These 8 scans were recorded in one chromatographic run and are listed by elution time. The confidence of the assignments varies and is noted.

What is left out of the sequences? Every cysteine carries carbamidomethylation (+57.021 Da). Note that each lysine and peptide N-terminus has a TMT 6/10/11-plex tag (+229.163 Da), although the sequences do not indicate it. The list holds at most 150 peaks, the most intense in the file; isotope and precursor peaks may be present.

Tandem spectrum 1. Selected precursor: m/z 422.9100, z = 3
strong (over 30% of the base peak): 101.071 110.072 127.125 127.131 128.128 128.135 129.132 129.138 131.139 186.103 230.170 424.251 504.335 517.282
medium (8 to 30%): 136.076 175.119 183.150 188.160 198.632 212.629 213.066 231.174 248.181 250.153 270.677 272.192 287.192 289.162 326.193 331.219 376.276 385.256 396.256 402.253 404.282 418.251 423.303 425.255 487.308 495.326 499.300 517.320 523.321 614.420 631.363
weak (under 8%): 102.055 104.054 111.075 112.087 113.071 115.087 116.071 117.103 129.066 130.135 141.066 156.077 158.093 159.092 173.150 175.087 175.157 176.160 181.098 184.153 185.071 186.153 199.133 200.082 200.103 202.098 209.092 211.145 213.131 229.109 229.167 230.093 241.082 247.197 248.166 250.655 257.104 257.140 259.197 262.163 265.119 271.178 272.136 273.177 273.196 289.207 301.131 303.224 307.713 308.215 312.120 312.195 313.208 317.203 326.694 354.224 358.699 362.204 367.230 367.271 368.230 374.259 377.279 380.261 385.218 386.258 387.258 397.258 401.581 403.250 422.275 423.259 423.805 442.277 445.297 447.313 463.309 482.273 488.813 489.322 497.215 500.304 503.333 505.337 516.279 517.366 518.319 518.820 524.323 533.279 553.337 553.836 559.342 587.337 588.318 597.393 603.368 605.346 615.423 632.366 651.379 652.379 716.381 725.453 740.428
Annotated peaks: 110.072 -> imm H | 111.075 -> imm H iso1 | 112.087 -> imm R-NH3 | 127.125 -> tag reporter | 127.131 -> tag reporter | 128.128 -> tag reporter | 128.135 -> tag reporter | 129.132 -> tag reporter | 129.138 -> tag reporter | 130.135 -> tag reporter | 131.139 -> tag reporter | 158.093 -> y_1-NH3 | 175.119 -> y_1 | 230.170 -> intact tag | 231.174 -> intact tag iso1 | 250.153 -> y_5^2+ | 250.655 -> y_5^2+ iso1 | 272.136 -> y_3-NH3 | 289.162 -> y_3 | 289.207 -> a_1 | 317.203 -> b_1 | 385.218 -> y_4-NH3 | 418.251 -> b_2 | 482.273 -> y_5-NH3 | 489.322 -> a_3 | 499.300 -> y_5 | 500.304 -> y_5 iso1 | 517.320 -> b_3 | 518.319 -> b_3 iso1 | 603.368 -> a_4 | 631.363 -> b_4 | 632.366 -> b_4 iso1
Putative IDs:
* STVNHPIGGR 90%

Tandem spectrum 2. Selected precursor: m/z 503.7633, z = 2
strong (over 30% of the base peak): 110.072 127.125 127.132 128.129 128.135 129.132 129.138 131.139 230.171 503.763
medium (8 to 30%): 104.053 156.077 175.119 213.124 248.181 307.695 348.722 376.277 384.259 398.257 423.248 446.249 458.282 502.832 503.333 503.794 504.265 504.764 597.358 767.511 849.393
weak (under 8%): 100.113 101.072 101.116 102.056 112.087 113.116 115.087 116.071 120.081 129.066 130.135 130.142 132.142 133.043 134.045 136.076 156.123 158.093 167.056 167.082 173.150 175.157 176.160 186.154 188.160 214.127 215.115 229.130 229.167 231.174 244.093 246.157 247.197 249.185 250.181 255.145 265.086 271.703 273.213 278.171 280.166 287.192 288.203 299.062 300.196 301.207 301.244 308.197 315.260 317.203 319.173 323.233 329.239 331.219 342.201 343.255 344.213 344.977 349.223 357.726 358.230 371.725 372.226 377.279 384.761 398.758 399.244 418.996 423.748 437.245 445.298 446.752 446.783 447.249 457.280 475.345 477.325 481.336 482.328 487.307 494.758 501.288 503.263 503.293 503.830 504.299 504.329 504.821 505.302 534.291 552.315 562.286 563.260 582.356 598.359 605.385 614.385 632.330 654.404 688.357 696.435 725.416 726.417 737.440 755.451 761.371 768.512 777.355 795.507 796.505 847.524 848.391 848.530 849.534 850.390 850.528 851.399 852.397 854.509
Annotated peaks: 102.056 -> imm E | 104.053 -> imm M | 112.087 -> imm R-NH3 | 127.125 -> tag reporter | 127.132 -> tag reporter | 128.129 -> tag reporter | 128.135 -> tag reporter | 129.132 -> tag reporter | 129.138 -> tag reporter | 130.135 -> tag reporter | 130.142 -> tag reporter | 131.139 -> tag reporter | 132.142 -> tag reporter iso1 | 158.093 -> y_1-NH3 | 175.119 -> y_1 | 229.130 -> y_2-NH3 | 230.171 -> intact tag | 231.174 -> intact tag iso1 | 246.157 -> y_2 | 301.244 -> a_1 | 329.239 -> b_1 | 494.758 -> precursor-H2O^2+ | 501.288 -> b_3 | 503.763 -> precursor^2+ | 504.265 -> precursor^2+ iso1 | 504.764 -> precursor^2+ iso2 | 563.260 -> y_5 | 632.330 -> b_4 | 761.371 -> b_5
Putative IDs:
* VDGMEAR 90%

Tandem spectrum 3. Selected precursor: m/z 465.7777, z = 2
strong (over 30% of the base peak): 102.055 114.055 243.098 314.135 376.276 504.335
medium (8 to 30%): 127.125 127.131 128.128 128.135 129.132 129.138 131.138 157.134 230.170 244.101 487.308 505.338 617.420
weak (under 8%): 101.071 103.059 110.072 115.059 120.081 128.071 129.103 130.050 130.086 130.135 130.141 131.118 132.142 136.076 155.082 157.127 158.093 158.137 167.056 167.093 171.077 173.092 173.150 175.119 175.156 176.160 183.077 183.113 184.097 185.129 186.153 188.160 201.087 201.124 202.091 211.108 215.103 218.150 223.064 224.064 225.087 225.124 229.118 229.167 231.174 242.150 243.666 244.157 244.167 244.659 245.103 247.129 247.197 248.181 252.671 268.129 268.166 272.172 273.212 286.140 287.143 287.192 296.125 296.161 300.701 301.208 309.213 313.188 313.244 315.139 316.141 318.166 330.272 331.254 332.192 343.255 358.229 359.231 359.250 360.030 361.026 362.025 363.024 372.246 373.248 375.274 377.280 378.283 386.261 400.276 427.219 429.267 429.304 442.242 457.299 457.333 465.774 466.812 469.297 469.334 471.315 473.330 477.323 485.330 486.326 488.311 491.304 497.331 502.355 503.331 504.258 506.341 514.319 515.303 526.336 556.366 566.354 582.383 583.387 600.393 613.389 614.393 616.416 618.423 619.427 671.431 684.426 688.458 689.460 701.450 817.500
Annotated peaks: none
Putative IDs: none found

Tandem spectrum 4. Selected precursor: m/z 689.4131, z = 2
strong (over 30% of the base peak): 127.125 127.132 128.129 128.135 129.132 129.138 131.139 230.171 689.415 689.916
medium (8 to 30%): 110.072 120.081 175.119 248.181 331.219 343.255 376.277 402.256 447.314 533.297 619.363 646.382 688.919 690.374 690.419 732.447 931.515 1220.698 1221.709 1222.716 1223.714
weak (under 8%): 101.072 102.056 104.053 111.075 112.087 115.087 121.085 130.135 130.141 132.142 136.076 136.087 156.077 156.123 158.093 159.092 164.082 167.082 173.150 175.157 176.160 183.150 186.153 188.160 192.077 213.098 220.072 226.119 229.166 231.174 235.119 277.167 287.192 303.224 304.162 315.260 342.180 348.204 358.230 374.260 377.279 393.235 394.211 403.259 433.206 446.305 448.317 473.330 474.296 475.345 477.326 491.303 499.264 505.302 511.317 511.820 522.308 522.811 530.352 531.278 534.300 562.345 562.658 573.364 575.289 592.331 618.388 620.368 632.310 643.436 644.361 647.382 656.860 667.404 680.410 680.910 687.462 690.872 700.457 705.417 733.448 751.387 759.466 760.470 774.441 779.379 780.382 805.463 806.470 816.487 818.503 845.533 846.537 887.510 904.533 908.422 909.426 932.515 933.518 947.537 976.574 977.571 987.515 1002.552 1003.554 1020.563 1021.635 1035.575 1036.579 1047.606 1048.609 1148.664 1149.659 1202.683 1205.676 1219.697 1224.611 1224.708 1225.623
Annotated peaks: 104.053 -> imm M | 127.125 -> tag reporter | 127.132 -> tag reporter | 128.129 -> tag reporter | 128.135 -> tag reporter | 129.132 -> tag reporter | 129.138 -> tag reporter | 130.135 -> tag reporter | 130.141 -> tag reporter | 131.139 -> tag reporter | 132.142 -> tag reporter iso1 | 230.171 -> intact tag | 231.174 -> intact tag iso1 | 315.260 -> a_1 | 343.255 -> b_1 | 376.277 -> y_1 | 377.279 -> y_1 iso1 | 446.305 -> a_2 | 474.296 -> b_2 | 491.303 -> y_2 | 573.364 -> b_3 | 680.410 -> precursor-H2O^2+ | 680.910 -> precursor-H2O^2+ iso1 | 689.415 -> precursor^2+ | 689.916 -> precursor^2+ iso1 | 690.419 -> precursor^2+ iso2 | 774.441 -> b_5 | 805.463 -> y_5 | 806.470 -> y_5 iso1 | 904.533 -> y_6 | 1002.552 -> b_7 | 1003.554 -> b_7 iso1 | 1035.575 -> y_7 | 1036.579 -> y_7 iso1
Putative IDs:
* IMVSNLDK 90%

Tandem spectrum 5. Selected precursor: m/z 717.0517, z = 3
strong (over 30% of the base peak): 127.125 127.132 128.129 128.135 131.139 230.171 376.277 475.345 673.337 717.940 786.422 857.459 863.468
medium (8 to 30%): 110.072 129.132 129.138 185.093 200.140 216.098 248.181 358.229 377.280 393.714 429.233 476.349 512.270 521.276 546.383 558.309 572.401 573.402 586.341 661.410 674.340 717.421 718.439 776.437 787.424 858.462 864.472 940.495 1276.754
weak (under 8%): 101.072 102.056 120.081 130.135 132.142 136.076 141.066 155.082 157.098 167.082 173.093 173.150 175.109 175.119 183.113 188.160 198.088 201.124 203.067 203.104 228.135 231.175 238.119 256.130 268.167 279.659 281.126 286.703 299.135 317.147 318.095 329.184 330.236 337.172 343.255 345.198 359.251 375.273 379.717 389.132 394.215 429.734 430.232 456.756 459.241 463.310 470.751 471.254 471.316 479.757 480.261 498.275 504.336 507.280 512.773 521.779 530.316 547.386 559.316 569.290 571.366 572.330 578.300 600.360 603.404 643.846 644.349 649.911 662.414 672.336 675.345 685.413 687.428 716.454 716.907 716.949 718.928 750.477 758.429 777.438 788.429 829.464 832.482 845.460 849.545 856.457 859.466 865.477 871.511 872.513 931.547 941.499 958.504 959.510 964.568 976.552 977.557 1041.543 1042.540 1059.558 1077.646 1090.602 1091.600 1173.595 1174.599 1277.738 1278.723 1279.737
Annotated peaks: 127.125 -> tag reporter | 127.132 -> tag reporter | 128.129 -> tag reporter | 128.135 -> tag reporter | 129.132 -> tag reporter | 129.138 -> tag reporter | 130.135 -> tag reporter | 131.139 -> tag reporter | 132.142 -> tag reporter iso1 | 155.082 -> internal AT-H2O | 157.098 -> internal GV | 173.093 -> internal AT | 175.109 -> internal TT-CO | 183.113 -> internal LS-H2O | 185.093 -> internal TT-H2O | 198.088 -> internal TN-H2O | 200.140 -> internal NL-CO | 201.124 -> internal LS | 203.067 -> internal SD | 203.104 -> internal TT | 216.098 -> internal TN | 228.135 -> internal NL | 230.171 -> intact tag | 231.175 -> intact tag iso1 | 299.135 -> internal TTN-H2O | 317.147 -> internal TTN | 318.095 -> internal SDD | 329.184 -> internal TNL | 345.198 -> b_1 | 359.251 -> y_1-NH3 | 376.277 -> y_1 | 377.280 -> y_1 iso1 | 379.717 -> y_5-H2O^2+ | 389.132 -> internal SDDA | 430.232 -> internal TTNL | 459.241 -> b_3 | 475.345 -> y_2 | 476.349 -> y_2 iso1 | 530.316 -> a_4 | 546.383 -> y_3 | 547.386 -> y_3 iso1 | 558.309 -> b_4 | 559.316 -> b_4 iso1 | 661.410 -> y_4 | 662.414 -> y_4 iso1 | 673.337 -> b_5 | 674.340 -> b_5 iso1 | 675.345 -> b_5 iso2 | 758.429 -> y_5-H2O | 776.437 -> y_5 | 777.438 -> y_5 iso1 | 786.422 -> b_6 | 787.424 -> b_6 iso1 | 788.429 -> b_6 iso2 | 829.464 -> a_7 | 845.460 -> y_6-H2O | 857.459 -> b_7 | 858.462 -> b_7 iso1 | 859.466 -> b_7 iso2 | 863.468 -> y_6 | 864.472 -> y_6 iso1 | 865.477 -> y_6 iso2 | 940.495 -> b_8-H2O | 941.499 -> b_8-H2O iso1 | 958.504 -> b_8 | 959.510 -> b_8 iso1 | 976.552 -> y_7 | 977.557 -> y_7 iso1 | 1041.543 -> b_9-H2O | 1042.540 -> b_9-H2O iso1 | 1059.558 -> b_9 | 1090.602 -> y_8 | 1091.600 -> y_8 iso1 | 1173.595 -> b_10 | 1174.599 -> b_10 iso1
Putative IDs:
* DGGVDIATTNLSDDAVK 99%
Apparently also in the isolation window: QIDVFVQK [z=2] - 471.316 -> b_2 | 504.336 -> y_2 | 586.341 -> b_3 | 603.404 -> y_3 | 685.413 -> b_4 | 750.477 -> y_4 | 832.482 -> b_5 | 849.545 -> y_5 | 931.547 -> b_6 | 964.568 -> y_6 | 1077.646 -> y_7

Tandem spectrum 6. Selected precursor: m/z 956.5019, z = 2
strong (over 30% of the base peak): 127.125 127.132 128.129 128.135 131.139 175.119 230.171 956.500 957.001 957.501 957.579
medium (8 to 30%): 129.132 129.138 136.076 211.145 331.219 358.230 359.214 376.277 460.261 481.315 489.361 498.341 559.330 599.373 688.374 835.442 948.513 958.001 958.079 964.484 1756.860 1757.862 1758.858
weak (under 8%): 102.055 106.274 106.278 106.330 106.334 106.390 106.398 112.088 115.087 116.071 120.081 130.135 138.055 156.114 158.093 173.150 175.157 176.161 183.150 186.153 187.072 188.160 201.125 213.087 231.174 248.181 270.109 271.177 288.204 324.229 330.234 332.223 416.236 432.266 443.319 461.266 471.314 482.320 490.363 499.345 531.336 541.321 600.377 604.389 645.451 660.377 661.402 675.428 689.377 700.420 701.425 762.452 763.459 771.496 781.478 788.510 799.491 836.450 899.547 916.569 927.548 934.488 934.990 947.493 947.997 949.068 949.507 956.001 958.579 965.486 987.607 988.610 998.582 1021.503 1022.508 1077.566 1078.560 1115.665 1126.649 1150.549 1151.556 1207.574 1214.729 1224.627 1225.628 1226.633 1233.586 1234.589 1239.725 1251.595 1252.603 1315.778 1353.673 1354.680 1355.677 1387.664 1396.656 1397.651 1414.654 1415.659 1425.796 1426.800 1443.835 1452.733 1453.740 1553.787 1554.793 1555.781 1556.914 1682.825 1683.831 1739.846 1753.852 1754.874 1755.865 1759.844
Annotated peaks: 102.055 -> imm E | 112.088 -> imm R-NH3 | 120.081 -> imm F | 127.125 -> tag reporter | 127.132 -> tag reporter | 128.129 -> tag reporter | 128.135 -> tag reporter | 129.132 -> tag reporter | 129.138 -> tag reporter | 130.135 -> tag reporter | 131.139 -> tag reporter | 136.076 -> imm Y | 158.093 -> y_1-NH3 | 175.119 -> y_1 | 183.150 -> internal PL-CO | 187.072 -> internal EG | 201.125 -> internal TV | 211.145 -> internal PL | 230.171 -> intact tag | 231.174 -> intact tag iso1 | 271.177 -> y_2-NH3 | 288.204 -> y_2 | 324.229 -> internal PLI | 331.219 -> a_1 | 332.223 -> a_1 iso1 | 359.214 -> b_1 | 432.266 -> a_2 | 460.261 -> b_2 | 461.266 -> b_2 iso1 | 481.315 -> y_4-NH3 | 482.320 -> y_4-NH3 iso1 | 498.341 -> y_4 | 499.345 -> y_4 iso1 | 531.336 -> a_3 | 541.321 -> b_3-H2O | 559.330 -> b_3 | 660.377 -> a_4 | 661.402 -> y_5 | 688.374 -> b_4 | 689.377 -> b_4 iso1 | 762.452 -> y_6 | 763.459 -> y_6 iso1 | 835.442 -> b_5 | 836.450 -> b_5 iso1 | 947.493 -> precursor-H2O^2+ | 947.997 -> precursor-H2O^2+ iso1 | 948.513 -> y_8 | 956.500 -> precursor^2+ | 957.001 -> precursor^2+ iso1 | 957.501 -> precursor^2+ iso2 | 958.001 -> precursor^2+ iso3 | 964.484 -> b_6 | 965.486 -> b_6 iso1 | 1021.503 -> b_7 | 1022.508 -> b_7 iso1 | 1077.566 -> y_9 | 1078.560 -> y_9 iso1 | 1150.549 -> b_8 | 1151.556 -> b_8 iso1 | 1224.627 -> y_10 | 1225.628 -> y_10 iso1 | 1226.633 -> y_10 iso2 | 1233.586 -> b_9-H2O | 1234.589 -> b_9-H2O iso1 | 1251.595 -> b_9 | 1252.603 -> b_9 iso1 | 1353.673 -> y_11 | 1354.680 -> y_11 iso1 | 1355.677 -> y_11 iso2 | 1396.656 -> b_10-H2O | 1397.651 -> b_10-H2O iso1 | 1414.654 -> b_10 | 1415.659 -> b_10 iso1 | 1452.733 -> y_12 | 1453.740 -> y_12 iso1 | 1553.787 -> y_13 | 1554.793 -> y_13 iso1
Putative IDs:
* ETVEFEGETYPLIR 99%

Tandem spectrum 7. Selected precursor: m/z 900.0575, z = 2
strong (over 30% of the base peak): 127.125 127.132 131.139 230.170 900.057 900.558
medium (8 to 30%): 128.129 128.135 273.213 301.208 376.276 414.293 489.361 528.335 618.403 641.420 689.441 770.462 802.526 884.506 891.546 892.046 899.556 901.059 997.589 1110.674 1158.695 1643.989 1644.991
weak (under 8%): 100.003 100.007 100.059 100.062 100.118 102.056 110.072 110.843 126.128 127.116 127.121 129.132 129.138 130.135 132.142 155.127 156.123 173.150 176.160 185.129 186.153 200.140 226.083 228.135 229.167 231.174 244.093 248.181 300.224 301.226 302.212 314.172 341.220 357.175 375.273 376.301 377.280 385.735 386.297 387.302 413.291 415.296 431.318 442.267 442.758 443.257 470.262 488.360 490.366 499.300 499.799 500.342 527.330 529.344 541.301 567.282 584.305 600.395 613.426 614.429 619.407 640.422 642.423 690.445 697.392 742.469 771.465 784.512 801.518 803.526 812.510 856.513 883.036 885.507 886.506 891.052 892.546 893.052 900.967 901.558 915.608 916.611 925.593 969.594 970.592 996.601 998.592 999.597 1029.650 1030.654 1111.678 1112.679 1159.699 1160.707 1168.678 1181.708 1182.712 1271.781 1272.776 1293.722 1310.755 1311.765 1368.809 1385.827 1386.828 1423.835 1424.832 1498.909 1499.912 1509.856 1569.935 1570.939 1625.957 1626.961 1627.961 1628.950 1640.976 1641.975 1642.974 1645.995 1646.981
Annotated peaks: 102.056 -> imm E | 126.128 -> tag reporter | 127.121 -> tag reporter | 127.125 -> tag reporter | 127.132 -> tag reporter | 128.129 -> tag reporter | 128.135 -> tag reporter | 129.132 -> tag reporter | 129.138 -> tag reporter | 130.135 -> tag reporter | 131.139 -> tag reporter | 132.142 -> tag reporter iso1 | 185.129 -> internal IA | 200.140 -> internal LN-CO | 226.083 -> internal EN-H2O | 228.135 -> internal LN | 230.170 -> intact tag | 231.174 -> intact tag iso1 | 244.093 -> internal EN | 273.213 -> a_1 | 301.208 -> b_1 | 302.212 -> b_1 iso1 | 314.172 -> internal IAE | 341.220 -> internal LNI | 357.175 -> internal NIE | 376.276 -> y_1 | 377.280 -> y_1 iso1 | 386.297 -> a_2 | 387.302 -> a_2 iso1 | 414.293 -> b_2 | 415.296 -> b_2 iso1 | 470.262 -> internal LNIE | 489.361 -> y_2 | 490.366 -> y_2 iso1 | 500.342 -> a_3 | 528.335 -> b_3 | 529.344 -> b_3 iso1 | 600.395 -> y_3-H2O | 613.426 -> a_4 | 614.429 -> a_4 iso1 | 618.403 -> y_3 | 619.407 -> y_3 iso1 | 641.420 -> b_4 | 642.423 -> b_4 iso1 | 689.441 -> y_4 | 690.445 -> y_4 iso1 | 742.469 -> a_5 | 770.462 -> b_5 | 771.465 -> b_5 iso1 | 784.512 -> y_5-H2O | 802.526 -> y_5 | 803.526 -> y_5 iso1 | 856.513 -> a_6 | 884.506 -> b_6 | 885.507 -> b_6 iso1 | 886.506 -> b_6 iso2 | 891.052 -> precursor-H2O^2+ | 891.546 -> precursor-NH3^2+ | 892.046 -> precursor-NH3^2+ iso1 | 892.546 -> precursor-NH3^2+ iso2 | 893.052 -> precursor-NH3^2+ iso3 | 900.057 -> precursor^2+ | 900.558 -> precursor^2+ iso1 | 901.059 -> precursor^2+ iso2 | 901.558 -> precursor^2+ iso3 | 915.608 -> y_6 | 916.611 -> y_6 iso1 | 969.594 -> a_7 | 970.592 -> a_7 iso1 | 997.589 -> b_7 | 998.592 -> b_7 iso1 | 999.597 -> b_7 iso2 | 1029.650 -> y_7 | 1030.654 -> y_7 iso1 | 1110.674 -> b_8 | 1111.678 -> b_8 iso1 | 1112.679 -> b_8 iso2 | 1158.695 -> y_8 | 1159.699 -> y_8 iso1 | 1160.707 -> y_8 iso2 | 1181.708 -> b_9 | 1182.712 -> b_9 iso1 | 1271.781 -> y_9 | 1272.776 -> y_9 iso1 | 1293.722 -> b_10-NH3 | 1310.755 -> b_10 | 1311.765 -> b_10 iso1 | 1385.827 -> y_10 | 1386.828 -> y_10 iso1 | 1423.835 -> b_11 | 1424.832 -> b_11 iso1 | 1498.909 -> y_11 | 1499.912 -> y_11 iso1
Putative IDs:
* ALNIENIIAEIK 99%

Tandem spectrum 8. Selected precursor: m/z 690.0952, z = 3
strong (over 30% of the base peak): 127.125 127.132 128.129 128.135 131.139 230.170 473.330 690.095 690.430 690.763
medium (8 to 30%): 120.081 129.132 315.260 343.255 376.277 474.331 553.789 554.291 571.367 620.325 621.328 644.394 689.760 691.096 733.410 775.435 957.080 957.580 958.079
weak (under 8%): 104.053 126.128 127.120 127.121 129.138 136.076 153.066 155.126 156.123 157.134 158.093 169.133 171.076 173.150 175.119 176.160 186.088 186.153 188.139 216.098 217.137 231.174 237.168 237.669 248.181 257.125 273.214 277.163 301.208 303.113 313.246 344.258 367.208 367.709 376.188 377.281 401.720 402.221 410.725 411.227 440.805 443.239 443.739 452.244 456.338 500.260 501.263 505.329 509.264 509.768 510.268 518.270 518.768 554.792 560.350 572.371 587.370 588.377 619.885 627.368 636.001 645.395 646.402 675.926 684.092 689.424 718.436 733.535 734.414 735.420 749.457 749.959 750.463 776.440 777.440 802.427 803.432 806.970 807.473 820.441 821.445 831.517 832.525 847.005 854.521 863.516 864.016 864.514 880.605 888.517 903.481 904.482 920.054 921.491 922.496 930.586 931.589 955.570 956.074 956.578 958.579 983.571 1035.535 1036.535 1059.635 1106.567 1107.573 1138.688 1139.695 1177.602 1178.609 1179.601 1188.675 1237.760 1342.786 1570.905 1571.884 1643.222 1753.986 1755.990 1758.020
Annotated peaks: 120.081 -> imm F | 126.128 -> tag reporter | 127.120 -> tag reporter | 127.121 -> tag reporter | 127.125 -> tag reporter | 127.132 -> tag reporter | 128.129 -> tag reporter | 128.135 -> tag reporter | 129.132 -> tag reporter | 129.138 -> tag reporter | 131.139 -> tag reporter | 230.170 -> intact tag | 231.174 -> intact tag iso1 | 315.260 -> a_1 | 343.255 -> b_1 | 344.258 -> b_1 iso1 | 376.188 -> internal IDF | 376.277 -> y_1 | 377.281 -> y_1 iso1 | 440.805 -> y_3^2+ | 456.338 -> b_2 | 505.329 -> y_4^2+ | 571.367 -> b_3 | 572.371 -> b_3 iso1 | 675.926 -> y_7^2+ | 684.092 -> precursor-H2O^3+ | 690.095 -> precursor^3+ | 690.430 -> precursor^3+ iso1 | 690.763 -> precursor^3+ iso2 | 691.096 -> precursor^3+ iso3 | 718.436 -> b_4 | 733.535 -> y_2 | 749.457 -> y_8^2+ | 749.959 -> y_8^2+ iso1 | 750.463 -> y_8^2+ iso2 | 806.970 -> y_9^2+ | 807.473 -> y_9^2+ iso1 | 831.517 -> b_5 | 832.525 -> b_5 iso1 | 847.005 -> b_10^2+ | 863.516 -> y_10^2+ | 864.016 -> y_10^2+ iso1 | 864.514 -> y_10^2+ iso2 | 880.605 -> y_3 | 930.586 -> b_6 | 931.589 -> b_6 iso1 | 1059.635 -> b_7 | 1138.688 -> y_5 | 1139.695 -> y_5 iso1 | 1188.675 -> b_8 | 1237.760 -> y_6
Putative IDs:
* IIDFLVEEFKK 99%
Apparently also in the isolation window: AFGDLSTNAAIMGNPK [z=3] - 473.330 -> y_2 | 587.370 -> y_3 | 620.325 -> b_4 | 644.394 -> y_4 | 733.410 -> b_5 | 775.435 -> y_5 | 820.441 -> b_6 | 888.517 -> y_6 | 921.491 -> b_7 | 1035.535 -> b_8 | 1106.567 -> b_9 | 1177.602 -> b_10

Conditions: Protease: trypsin. Instrument and fragmentation method: Q Exactive, HCD.